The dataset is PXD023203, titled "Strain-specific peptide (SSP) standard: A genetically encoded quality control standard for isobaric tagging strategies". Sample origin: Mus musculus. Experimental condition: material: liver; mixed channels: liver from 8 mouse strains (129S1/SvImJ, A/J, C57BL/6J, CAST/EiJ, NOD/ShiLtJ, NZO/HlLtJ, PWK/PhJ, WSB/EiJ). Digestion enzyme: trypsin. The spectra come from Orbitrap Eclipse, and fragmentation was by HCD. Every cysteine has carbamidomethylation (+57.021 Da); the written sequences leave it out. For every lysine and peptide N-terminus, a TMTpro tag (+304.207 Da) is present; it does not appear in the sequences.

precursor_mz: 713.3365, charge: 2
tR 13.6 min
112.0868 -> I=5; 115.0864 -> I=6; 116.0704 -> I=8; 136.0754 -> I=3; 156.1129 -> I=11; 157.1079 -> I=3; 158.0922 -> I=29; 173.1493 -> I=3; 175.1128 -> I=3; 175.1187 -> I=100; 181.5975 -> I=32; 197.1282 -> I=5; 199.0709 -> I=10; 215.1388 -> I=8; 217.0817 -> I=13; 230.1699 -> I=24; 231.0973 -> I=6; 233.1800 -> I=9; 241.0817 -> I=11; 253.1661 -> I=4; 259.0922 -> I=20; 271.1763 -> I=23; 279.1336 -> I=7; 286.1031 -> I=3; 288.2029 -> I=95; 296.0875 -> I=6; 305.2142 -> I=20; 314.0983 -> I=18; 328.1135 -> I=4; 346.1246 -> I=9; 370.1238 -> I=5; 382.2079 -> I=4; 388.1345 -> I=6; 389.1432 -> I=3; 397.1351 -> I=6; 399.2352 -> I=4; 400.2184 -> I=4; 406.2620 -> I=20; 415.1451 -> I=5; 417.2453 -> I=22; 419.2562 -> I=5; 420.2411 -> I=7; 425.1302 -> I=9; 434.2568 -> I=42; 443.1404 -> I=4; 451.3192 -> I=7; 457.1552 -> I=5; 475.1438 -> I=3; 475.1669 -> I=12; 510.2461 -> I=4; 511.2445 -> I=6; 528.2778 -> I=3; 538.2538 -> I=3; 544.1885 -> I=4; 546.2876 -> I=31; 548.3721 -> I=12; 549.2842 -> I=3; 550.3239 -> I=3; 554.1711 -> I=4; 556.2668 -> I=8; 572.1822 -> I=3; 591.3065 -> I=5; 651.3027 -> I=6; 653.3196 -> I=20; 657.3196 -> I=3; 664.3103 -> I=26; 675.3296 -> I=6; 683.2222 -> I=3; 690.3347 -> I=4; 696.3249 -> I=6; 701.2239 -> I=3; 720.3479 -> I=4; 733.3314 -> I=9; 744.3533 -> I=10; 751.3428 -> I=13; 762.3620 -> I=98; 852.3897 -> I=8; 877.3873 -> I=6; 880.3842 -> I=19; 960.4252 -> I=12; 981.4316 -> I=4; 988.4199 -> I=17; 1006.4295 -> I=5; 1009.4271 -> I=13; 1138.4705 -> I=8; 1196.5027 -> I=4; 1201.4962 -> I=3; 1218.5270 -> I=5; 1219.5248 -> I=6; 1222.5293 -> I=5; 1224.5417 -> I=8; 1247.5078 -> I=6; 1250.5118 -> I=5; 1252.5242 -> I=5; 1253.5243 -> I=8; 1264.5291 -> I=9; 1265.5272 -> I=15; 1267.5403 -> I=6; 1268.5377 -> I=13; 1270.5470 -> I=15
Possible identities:
* DT[Formyl]DSEEEIR (high, 90%)
Modifications: formylation on T2
Calculated monoisotopic mass: 1424.6592 Da
Precursor error: -0.5 ppm
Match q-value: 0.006
Measured neutral mass: 1424.658 Da
Identified fragments:
- 175.1187: y1
- 288.2029: y2
- 417.2453: y3
- 546.2876: y4
- 675.3296: y5
- 762.3620: y6
- 877.3873: y7
- 1006.4295: y8
- 420.2411: b1
- 549.2842: b2
- 664.3103: b3
- 751.3428: b4
- 880.3842: b5
- 1009.4271: b6
- 1138.4705: b7
- 157.1079: y1-H2O
- 158.0922: y1-NH3
- 271.1763: y2-NH3
- 399.2352: y3-H2O
- 400.2184: y3-NH3
- 528.2778: y4-H2O
- 657.3196: y5-H2O
- 744.3533: y6-H2O
- 988.4199: y8-H2O
- 733.3314: b4-H2O
- 852.3897: a5
- 981.4316: a6
- 199.0709: internal-SE-H2O
- 217.0817: internal-SE
- 231.0973: internal-EE-CO
- 241.0817: internal-EE-H2O
- 259.0922: internal-EE
- 328.1135: internal-SEE-H2O
- 346.1246: internal-SEE
- 370.1238: internal-EEE-H2O
- 388.1345: internal-EEE
- 475.1669: internal-SEEE
- 112.0868: R-NH3 immonium
- 305.2142: cleaved tag
- 389.1432: internal-EEE iso1